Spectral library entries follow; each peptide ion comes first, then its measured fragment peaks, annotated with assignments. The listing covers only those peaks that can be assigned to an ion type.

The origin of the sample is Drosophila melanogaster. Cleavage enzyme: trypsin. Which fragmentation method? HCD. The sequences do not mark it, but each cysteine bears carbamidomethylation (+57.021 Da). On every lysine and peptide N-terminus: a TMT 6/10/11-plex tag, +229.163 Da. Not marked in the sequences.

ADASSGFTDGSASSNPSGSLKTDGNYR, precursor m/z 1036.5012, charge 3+
120.081/24 (imm. F)
136.076/7 (imm. Y)
145.061/5 (int(SG))
158.093/4 (y1-NH3)
159.077/6 (int(AS))
175.119/22 (y1)
230.171/59 (tag ion)
273.213/12 (a1)
301.208/16 (b1)
321.157/4 (y2-NH3)
416.235/57 (b2)
435.200/4 (y3-NH3)
459.278/6 (a3)
487.272/21 (b3)
492.221/4 (y4-NH3)
509.248/100 (y4)
546.311/6 (a4)
574.305/22 (b4)
624.275/8 (y5)
633.342/6 (y9-NH3++)
661.337/15 (b5)
670.365/4 (y10++)
718.359/41 (b6)
725.323/10 (y6)
753.899/5 (y12-NH3++)
762.405/30 (y12++)
819.426/7 (y13++)
837.433/19 (a7)
862.944/5 (y14++)
865.427/37 (b7)
906.461/5 (y15++)
948.465/7 (b8-H2O)
966.474/20 (b8)
1005.496/6 (y18-NH3++)
1014.006/26 (y18++)
1030.838/8 (precursor-NH3+++)
1071.524/6 (y19++)
1081.502/41 (b9)
1225.555/4 (b11)
1296.596/5 (b12)
1339.720/8 (y10)
1426.749/6 (y11)
1506.789/6 (y12-NH3)
1523.807/23 (y12)
1584.700/7 (b15)
1724.878/5 (y14)
Confidence in the match: 99%

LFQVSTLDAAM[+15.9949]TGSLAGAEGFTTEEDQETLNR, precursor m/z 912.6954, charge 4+
101.071/14 (imm. Q)
102.055/13 (imm. E)
120.081/81 (imm. F)
158.092/8 (y1-NH3)
159.077/9 (int(TG))
175.119/40 (y1)
185.092/22 (int(TT-H2O))
187.071/14 (int(DA))
187.144/16 (int(TL-CO))
189.087/8 (int(ST))
200.103/8 (int(AGA))
203.103/9 (int(TT))
213.087/10 (int(TE-H2O))
215.139/9 (int(TL))
229.118/9 (int(LD))
230.170/47 (tag ion)
231.098/11 (int(TE))
244.093/11 (int(DQ))
249.091/11 (int(M[+15.9949]T))
258.109/23 (int(QE))
272.135/27 (y2-NH3)
289.162/16 (y2)
315.259/17 (a1)
330.166/17 (int(TLD))
343.254/35 (b1)
373.136/10 (int(EDQ))
402.246/15 (y3)
417.198/8 (int(STLD))
490.323/40 (b2)
503.294/32 (y4)
590.387/14 (a3)
618.381/100 (b3)
632.336/16 (y5)
689.455/14 (a4)
717.450/59 (b4)
743.368/14 (y6-NH3)
760.395/33 (y6)
786.471/19 (b5-H2O)
804.481/30 (b5)
875.422/17 (y7)
887.520/30 (b6-H2O)
905.530/29 (b6)
1004.466/17 (y8)
1018.614/7 (b7)
1133.643/35 (b8)
1204.679/16 (b9)
1234.553/15 (y10)
1275.716/16 (b10)
1335.604/9 (y11)
1336.604/14 (y11 iso1)
Confidence in the match: 99%